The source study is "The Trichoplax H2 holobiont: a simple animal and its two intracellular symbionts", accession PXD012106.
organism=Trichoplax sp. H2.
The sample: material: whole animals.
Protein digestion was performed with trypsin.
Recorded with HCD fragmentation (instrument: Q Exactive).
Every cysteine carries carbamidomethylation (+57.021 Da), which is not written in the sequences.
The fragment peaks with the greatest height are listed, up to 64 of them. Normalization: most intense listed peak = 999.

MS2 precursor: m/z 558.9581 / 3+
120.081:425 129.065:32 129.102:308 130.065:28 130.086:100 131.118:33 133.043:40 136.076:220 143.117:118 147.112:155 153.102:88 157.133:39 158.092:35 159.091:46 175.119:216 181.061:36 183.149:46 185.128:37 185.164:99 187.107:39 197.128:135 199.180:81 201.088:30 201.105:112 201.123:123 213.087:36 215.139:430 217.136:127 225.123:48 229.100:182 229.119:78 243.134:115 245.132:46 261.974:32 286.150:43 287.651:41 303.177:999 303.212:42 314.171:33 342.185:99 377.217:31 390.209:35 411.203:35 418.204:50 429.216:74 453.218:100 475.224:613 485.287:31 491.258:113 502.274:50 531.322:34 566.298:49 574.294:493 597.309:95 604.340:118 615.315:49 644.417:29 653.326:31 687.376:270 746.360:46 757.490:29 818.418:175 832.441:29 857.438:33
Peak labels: y2 303.177, y4 475.224, y5 574.294, a2 215.139, y6 687.376, y1 175.119, internal-PM 229.100, y7 818.418, internal-ML-CO 217.136, internal-LS 201.123, b2 243.134, internal-PM-CO 201.105, b4-H2O 453.218, internal-LPM 342.185, internal-PMLS 429.216, y3 418.204, internal-PMLSSV 615.315, b5-H2O 566.298, b2-H2O 225.123, internal-ML 245.132, y2-NH3 286.150, y5^2 287.651, internal-SV 187.107, y1-NH3 158.092, b8 857.438, b6-H2O 653.326
Leading candidate: ELPMLSSVMLVGDQR
Conf.: 0.99
Other candidates: none
Mods: none
Chemical formula: C71H123N19O23S2
Monoisotopic mass: 1673.8481 Da
Error: +2.6 ppm
Share of listed intensity explained: 61%
Bonds covered: 8 of 14
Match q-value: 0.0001
Protein match: long-chain-fatty-acid--CoA ligase (TRIADDRAFT_49993, B3RRR3)
Residues: 462-476
Order not shown by the fragments: E1-L2, P3-V8